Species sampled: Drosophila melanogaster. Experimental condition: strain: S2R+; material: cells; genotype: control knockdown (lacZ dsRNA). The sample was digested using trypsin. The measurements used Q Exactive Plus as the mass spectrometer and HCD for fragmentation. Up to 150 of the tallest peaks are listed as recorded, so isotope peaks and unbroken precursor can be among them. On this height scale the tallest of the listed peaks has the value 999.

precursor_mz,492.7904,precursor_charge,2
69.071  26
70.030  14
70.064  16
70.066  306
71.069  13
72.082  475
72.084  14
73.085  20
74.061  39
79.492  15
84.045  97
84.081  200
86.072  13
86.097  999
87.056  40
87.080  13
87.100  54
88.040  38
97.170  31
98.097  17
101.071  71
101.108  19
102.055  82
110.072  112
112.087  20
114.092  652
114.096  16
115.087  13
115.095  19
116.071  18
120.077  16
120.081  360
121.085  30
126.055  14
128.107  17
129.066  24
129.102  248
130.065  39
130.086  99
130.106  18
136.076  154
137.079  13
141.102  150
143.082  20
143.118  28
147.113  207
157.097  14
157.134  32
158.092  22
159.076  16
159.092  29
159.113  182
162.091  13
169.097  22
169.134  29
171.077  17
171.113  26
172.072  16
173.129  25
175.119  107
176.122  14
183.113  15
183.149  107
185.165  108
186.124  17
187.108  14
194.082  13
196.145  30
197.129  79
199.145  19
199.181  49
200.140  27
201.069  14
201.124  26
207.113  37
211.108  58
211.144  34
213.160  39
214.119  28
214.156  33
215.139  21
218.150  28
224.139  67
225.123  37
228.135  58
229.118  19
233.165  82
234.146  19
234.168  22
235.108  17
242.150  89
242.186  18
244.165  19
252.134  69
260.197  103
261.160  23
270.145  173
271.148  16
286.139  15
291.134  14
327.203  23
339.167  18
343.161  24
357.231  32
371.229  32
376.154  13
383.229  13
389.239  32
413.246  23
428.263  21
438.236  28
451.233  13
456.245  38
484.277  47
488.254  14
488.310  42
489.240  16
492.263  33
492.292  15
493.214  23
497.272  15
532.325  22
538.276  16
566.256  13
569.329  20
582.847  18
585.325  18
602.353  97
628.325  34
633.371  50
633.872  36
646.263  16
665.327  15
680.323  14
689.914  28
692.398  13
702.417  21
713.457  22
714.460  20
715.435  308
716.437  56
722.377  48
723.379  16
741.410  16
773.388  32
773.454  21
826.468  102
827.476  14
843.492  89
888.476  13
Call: [+42.0106]-VQLNVELK
Chance of being right: 90%
Competing matches: none
Mods: acetylation on the N-terminus
Chemical formula: C44H77N11O14
Calculated mass: 983.5651 Da
Mass error: +1.1 ppm
Share of listed intensity explained: 56%
Bond coverage: 7 of 7
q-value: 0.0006
Source protein: Staphylococcal nuclease domain-containing protein 1 (Tudor-SN, Q9W0S7)
Protein positions: 844-851
Observed mass: 983.566 Da
Annotated peaks: 72.082 -> Imm-V; 73.085 -> Imm-V M+1; 84.045 -> Imm-E-H2O; 84.081 -> Imm-K-NH3; 86.097 -> Imm-L/I; 87.056 -> Imm-N; 87.100 -> Imm-L/I M+1; 101.071 -> Imm-Q; 101.108 -> Imm-K; 102.055 -> Imm-E; 114.092 -> a1; 115.095 -> a1 M+1; 129.102 -> y1-H2O; 130.086 -> y1-NH3; 130.106 -> y1-H2O M+1; 147.113 -> y1; 186.124 -> NV-CO internal; 200.140 -> LN-CO internal; 201.124 -> VE-CO internal; 211.108 -> VE-H2O internal; 214.119 -> NV internal; 228.135 -> LN internal; 229.118 -> VE internal; 242.150 -> a2; 242.186 -> y2-H2O; 252.134 -> b2-H2O; 260.197 -> y2; 270.145 -> b2; 271.148 -> b2 M+1; 327.203 -> LNV internal; 343.161 -> NVE internal; 371.229 -> y3-H2O; 383.229 -> b3; 389.239 -> y3; 413.246 -> y7-H2O++; 456.245 -> LNVE internal; 484.277 -> precursor-NH3++; 488.310 -> y4; 497.272 -> b4; 585.325 -> y5-NH3; 602.353 -> y5; 715.435 -> y6; 716.437 -> y6 M+1; 826.468 -> y7-NH3; 827.476 -> y7-NH3 M+1; 843.492 -> y7